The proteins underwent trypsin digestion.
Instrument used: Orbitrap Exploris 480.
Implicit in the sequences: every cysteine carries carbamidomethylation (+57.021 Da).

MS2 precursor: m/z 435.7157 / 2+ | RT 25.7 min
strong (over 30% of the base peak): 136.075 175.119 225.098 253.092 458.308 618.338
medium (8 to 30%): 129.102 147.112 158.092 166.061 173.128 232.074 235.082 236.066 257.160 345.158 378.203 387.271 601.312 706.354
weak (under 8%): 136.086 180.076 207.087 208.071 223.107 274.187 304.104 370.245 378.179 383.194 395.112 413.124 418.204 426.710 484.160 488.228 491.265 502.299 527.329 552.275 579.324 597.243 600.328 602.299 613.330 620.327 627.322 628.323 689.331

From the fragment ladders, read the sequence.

Precursor: m/z 435.7157; charge: 2+; neutral mass: 869.417 Da.

Starting from water plus a proton (19.018), the y series reads from the C-terminus:
y1 175.119: +156.101 = R
y2 274.187: +99.068 = V
y3 387.271: +113.084 = L/I
y4 458.308: +71.037 = A
y5 618.338: +160.030 = C(+57.02)
From the last y ion to the intact peptide (MH+): 252.09 = a gap, perhaps D + H

b ladder (N-terminus first), start = proton (1.007):
b2 253.092: +252.085 = a gap, perhaps D + H
b3 413.124: +160.032 = C(+57.02)
b4 484.160: +71.036 = A
b5 597.243: +113.083 = L/I
Interval from the last b ion to the full peptide (MH+ less H2O): 255.17 = a gap, perhaps R + V

Reading, N- to C-terminus: <252.085>CALVR (unresolved stretches are given as masses). L is written for L/I.

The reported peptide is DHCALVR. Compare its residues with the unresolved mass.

252.085 = DH (calculated 252.086)
The peptide's calculated mass is 869.418 Da.

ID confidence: secure, 99%
Marked peaks:
m/z 618.34: y5+
m/z 253.09: b2+
m/z 175.12: y1+
m/z 458.31: y4+
m/z 225.10: a2+
m/z 378.20: y6++
m/z 345.16: int(CAL)
m/z 235.08: b2-H2O+
m/z 232.07: int(CA)
m/z 257.16: y2-NH3+
m/z 387.27: y3+
m/z 158.09: y1-NH3+
m/z 601.31: y5-NH3+
m/z 413.12: b3+
m/z 426.71: precursor-H2O++
m/z 274.19: y2+
m/z 484.16: b4+
m/z 370.25: y3-NH3+
m/z 395.11: b3-H2O+
m/z 597.24: b5+